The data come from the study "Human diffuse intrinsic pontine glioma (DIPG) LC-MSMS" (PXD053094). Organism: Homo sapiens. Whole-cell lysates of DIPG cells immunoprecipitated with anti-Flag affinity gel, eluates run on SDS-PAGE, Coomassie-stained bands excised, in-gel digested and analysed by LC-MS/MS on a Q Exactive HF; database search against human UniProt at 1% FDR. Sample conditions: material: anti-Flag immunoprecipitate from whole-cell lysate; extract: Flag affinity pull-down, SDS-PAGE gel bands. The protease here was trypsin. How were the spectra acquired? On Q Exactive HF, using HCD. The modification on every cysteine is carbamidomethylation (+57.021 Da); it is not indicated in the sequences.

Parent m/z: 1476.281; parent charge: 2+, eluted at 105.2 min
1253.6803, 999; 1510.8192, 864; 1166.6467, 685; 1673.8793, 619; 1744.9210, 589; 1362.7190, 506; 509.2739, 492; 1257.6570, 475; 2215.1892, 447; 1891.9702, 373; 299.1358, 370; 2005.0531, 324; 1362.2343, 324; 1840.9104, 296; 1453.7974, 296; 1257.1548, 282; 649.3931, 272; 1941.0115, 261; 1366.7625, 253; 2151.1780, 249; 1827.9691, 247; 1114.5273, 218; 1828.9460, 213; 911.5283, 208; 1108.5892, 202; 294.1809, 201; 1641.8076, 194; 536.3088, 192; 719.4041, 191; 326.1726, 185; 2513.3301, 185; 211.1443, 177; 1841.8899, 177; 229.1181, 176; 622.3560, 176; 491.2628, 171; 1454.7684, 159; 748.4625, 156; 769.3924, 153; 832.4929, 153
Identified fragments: 211.1443 (internal PL), 229.1181 (b2), 294.1809 (y2), 299.1358 (internal PSN), 326.1726 (b3), 509.2739 (internal PLPSN), 536.3088 (b5), 622.3560 (internal PSNPIL), 649.3931 (y5), 748.4625 (y6), 911.5283 (y7), 1166.6467 (y10), 1253.6803 (y11), 1257.1548 (y23 2+), 1257.6570 (y23 2+ isotope), 1362.2343 (y25 2+), 1366.7625 (y12), 1453.7974 (y13), 1510.8192 (y14), 1673.8793 (y15), 1744.9210 (y16), 1827.9691 (y17-CH4SO), 1891.9702 (y17), 2005.0531 (y18), 2151.1780 (y20-CH4SO), 2215.1892 (y20), 2513.3301 (y23)
Candidate sequences:
1. EVPLPSNPILM[Oxidation]AYGSISPSAYVLEIFK 0.99
Chemical formula: C138H215N29O40S
Calculated monoisotopic mass: 2950.5402 Da
Intensity explained: 77%
Bonds covered: 18 of 26
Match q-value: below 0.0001
Observed mass: 2950.547 Da
Order not shown by the fragments: E1-V2, S6-N7, P8-I9, P18-A20, L23-I25, F26-K27